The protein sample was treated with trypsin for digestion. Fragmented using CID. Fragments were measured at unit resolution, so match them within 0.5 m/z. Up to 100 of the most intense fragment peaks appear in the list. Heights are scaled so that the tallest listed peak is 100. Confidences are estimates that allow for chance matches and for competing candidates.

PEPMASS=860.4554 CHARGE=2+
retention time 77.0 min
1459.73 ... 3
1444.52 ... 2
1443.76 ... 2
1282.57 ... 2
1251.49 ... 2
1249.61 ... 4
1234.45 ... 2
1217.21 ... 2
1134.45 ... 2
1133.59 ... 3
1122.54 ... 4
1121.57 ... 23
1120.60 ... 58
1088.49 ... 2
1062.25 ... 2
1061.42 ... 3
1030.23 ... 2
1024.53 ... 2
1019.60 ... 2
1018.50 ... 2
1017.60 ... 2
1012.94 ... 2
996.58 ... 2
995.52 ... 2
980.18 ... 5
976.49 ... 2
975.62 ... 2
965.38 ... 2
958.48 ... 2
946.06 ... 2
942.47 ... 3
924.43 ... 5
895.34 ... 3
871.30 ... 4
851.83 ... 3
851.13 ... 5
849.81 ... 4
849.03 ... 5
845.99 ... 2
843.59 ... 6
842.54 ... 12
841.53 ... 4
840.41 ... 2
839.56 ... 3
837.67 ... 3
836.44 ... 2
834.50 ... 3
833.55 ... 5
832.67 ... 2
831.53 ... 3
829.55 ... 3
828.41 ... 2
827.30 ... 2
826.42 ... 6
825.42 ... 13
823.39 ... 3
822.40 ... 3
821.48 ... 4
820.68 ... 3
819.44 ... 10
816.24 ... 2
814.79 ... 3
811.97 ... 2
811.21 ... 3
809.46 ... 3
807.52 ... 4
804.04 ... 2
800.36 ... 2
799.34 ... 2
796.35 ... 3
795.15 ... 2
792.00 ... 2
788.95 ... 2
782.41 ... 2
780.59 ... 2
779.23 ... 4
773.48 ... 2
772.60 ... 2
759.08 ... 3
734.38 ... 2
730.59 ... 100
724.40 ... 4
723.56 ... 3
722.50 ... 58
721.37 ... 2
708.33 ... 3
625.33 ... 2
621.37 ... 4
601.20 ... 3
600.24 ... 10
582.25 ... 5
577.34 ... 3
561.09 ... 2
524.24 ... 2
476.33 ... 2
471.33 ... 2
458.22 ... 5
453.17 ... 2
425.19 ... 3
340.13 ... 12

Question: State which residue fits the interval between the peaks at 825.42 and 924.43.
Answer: The gap is 99.01, which matches valine (V), residue mass 99.07.

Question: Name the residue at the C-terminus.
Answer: Residue: arginine (R).

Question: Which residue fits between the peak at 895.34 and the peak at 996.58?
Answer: The step is 101.24; threonine (T) has residue mass 101.05 and matches it.

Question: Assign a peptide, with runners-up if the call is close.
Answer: EMPLEPVVTFTSLTR (very high, 99%)

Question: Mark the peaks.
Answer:
730.59  y13++
1120.60  y10
1121.57  y10 isotope
825.42  y7
340.13  b3-H2O
600.24  b5
826.42  y7 isotope
582.25  b5-H2O
458.22  y4-H2O
924.43  y8
724.40  y6
1249.61  y11
601.20  b5 isotope
895.34  b8
796.35  b7
577.34  y5
1459.73  y13
476.33  y4
453.17  b4-H2O
996.58  b9

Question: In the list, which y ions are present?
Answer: y4, y5, y6, y7, y8, y10, y11 and y13.

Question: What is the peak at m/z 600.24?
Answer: Assignment for m/z 600.24: b5, i.e. the first 5 residues (EMPLE), charge 1+.

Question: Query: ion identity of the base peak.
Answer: m/z: 730.59 | Ion: y13++ | Description: the last 13 residues (PLEPVVTFTSLTR), charge 2+